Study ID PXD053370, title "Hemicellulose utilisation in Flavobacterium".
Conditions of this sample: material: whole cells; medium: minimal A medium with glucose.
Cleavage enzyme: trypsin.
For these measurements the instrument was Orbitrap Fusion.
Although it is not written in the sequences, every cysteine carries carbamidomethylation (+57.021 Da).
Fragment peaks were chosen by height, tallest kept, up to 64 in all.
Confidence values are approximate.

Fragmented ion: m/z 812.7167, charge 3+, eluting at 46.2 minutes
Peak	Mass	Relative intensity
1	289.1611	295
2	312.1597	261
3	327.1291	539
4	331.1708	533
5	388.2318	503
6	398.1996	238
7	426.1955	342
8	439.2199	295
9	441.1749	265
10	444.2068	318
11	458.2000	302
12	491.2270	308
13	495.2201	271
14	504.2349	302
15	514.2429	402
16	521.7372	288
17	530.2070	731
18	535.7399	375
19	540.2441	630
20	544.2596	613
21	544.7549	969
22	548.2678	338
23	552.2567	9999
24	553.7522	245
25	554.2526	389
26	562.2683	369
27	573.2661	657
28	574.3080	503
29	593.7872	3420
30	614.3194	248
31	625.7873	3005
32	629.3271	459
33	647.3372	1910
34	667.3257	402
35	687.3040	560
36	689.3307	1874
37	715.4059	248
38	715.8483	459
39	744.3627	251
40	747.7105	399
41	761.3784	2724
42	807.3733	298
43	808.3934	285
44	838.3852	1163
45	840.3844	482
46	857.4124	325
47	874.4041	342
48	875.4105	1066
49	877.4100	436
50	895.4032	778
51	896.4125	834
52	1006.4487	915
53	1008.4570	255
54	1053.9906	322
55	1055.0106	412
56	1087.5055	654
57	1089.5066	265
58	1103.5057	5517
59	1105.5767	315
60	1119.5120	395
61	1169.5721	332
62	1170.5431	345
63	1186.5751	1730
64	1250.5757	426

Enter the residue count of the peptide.
Peptide length = 21 residues.

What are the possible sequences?
VTEFGINPDNVFPMWDWVGGR
Probability correct: 0.99

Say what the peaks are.
y9++ at 552.2567; y9 at 1103.5057; y10++ at 625.7873; b7 at 761.3784; b6 at 647.3372; y6 at 689.3307; b11 at 1186.5751; y14++ at 838.3852; y7 at 875.4105; y8 at 1006.4487; y15++ at 895.4032; PMWD internal at 530.2070; PDNVF internal at 573.2661; b10 at 1087.5055; NPD internal at 327.1291; y4 at 388.2318; y5 at 574.3080; b6-H2O at 629.3271; y10 at 1250.5757; PDNV internal at 426.1955; y7-H2O at 857.4124; y18++ at 1053.9906; DWVG internal at 458.2000; y3 at 289.1611; y8-NH3++ at 495.2201; NPDN internal at 441.1749; b3-H2O at 312.1597; b7-NH3 at 744.3627

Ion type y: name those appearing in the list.
y3, y4, y5, y6, y7, y8, y9, y10, y14, y15 and y18.

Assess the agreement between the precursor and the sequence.
The calculated m/z equals 812.7196; accordingly, the error equals -3.5 ppm.

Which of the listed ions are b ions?
b6, b7, b10 and b11.

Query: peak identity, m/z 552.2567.
You are looking at y9++ at m/z 552.2567, which corresponds to the last 9 residues (PMWDWVGGR), charge 2+.